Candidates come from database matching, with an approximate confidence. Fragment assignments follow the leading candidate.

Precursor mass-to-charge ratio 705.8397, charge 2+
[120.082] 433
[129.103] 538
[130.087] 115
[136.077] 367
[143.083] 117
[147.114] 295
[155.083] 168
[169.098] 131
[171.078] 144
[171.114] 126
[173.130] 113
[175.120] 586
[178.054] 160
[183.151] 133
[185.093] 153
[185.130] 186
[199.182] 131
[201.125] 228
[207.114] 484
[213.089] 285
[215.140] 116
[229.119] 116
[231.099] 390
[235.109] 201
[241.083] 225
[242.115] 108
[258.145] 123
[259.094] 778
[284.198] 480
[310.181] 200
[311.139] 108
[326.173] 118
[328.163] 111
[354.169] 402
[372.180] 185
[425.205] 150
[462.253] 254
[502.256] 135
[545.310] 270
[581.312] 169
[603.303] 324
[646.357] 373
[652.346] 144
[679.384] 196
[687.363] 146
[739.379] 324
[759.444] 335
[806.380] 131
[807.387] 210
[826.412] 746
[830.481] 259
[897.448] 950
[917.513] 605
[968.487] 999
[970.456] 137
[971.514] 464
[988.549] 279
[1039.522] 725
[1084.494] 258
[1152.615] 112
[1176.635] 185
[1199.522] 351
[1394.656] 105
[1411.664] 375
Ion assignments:
y1 +R: 175.120
y5: 581.312
y6 +A: 652.346
y7 +S: 739.379
y8 +S: 826.412
y9 +A: 897.448
y10 +A: 968.487
y11 +A: 1039.522
y12 +L: 1152.615
b2 +EE: 259.094
b3 +L: 372.180
b2-H2O: 241.083
b3-H2O: 354.169
b4-H2O: 425.205
a2: 231.099
AA internal: 143.083
LA internal: 185.130
FS-CO internal: 207.114
FS internal: 235.109
imm F: 120.082
Ranking:
#1 EELAAASSAAFSTR (90%)
Modified residues: none
Theoretical neutral mass: 1409.6787 Da
Explained intensity: 45%
Protein match: Serine/threonine-protein kinase N1 (PKN1, Q16512)
Order not fixed by the main ion series: A10-T13

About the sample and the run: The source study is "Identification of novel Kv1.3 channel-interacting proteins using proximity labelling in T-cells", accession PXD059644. The analysed material came from Homo sapiens. Conditions of this sample: strain: Jurkat clone E6-1; material: cells; medium: RPMI-1640 with 10% FBS. Enzyme: trypsin. Data acquired on Q Exactive. Where isotope peaks gave a fragment's charge, it was converted to its singly charged m/z.